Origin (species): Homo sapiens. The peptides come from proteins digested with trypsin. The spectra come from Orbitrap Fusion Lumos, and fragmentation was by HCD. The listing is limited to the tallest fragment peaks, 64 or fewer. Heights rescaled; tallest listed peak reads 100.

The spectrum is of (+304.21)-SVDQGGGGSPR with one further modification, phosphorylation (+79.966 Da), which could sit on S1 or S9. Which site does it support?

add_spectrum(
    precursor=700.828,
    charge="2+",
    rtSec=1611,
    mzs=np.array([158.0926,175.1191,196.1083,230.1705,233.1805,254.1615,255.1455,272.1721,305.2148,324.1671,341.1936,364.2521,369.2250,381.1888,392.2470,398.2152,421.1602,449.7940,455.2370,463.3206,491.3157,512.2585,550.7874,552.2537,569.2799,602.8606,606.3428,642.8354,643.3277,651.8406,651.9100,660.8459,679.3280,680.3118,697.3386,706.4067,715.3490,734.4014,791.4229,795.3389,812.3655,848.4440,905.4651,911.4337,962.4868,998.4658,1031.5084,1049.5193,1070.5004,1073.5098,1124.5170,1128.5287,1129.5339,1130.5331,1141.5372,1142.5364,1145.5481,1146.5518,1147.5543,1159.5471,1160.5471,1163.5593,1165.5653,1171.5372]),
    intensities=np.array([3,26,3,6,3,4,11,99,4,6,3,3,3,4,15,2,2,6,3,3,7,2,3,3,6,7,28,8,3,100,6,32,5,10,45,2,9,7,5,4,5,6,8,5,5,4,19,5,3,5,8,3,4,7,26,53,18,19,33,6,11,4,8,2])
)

So it is S9: (+304.21)-SVDQGGGGS(+79.97)PR. ion(s): b1+ at 392.2470, b3+ at 606.3428 and b7+ at 905.4651 | fits: S9 | does not fit: S1.

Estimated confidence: 99%
Assigned peaks:
651.8406 prec-H3PO4++
272.1721 y2+
697.3386 y8-H3PO4+
606.3428 b3+
175.1191 y1+
1031.5084 b9-H3PO4+
392.2470 b1+
255.1455 y2-NH3+
905.4651 b7+
734.4014 b4+
491.3157 b2+
848.4440 b6+
569.2799 y7-H3PO4+
791.4229 b5+
812.3655 y9-H3PO4+
911.4337 y10-H3PO4+
962.4868 b8+
305.2148 cleaved tag
254.1615 y2-H2O+
341.1936 y3-H3PO4+
463.3206 a2+
364.2521 a1+
455.2370 y5-H3PO4+
158.0926 y1-NH3+
512.2585 y6-H3PO4+
398.2152 y4-H3PO4+
421.1602 y3-H2O+
706.4067 a4+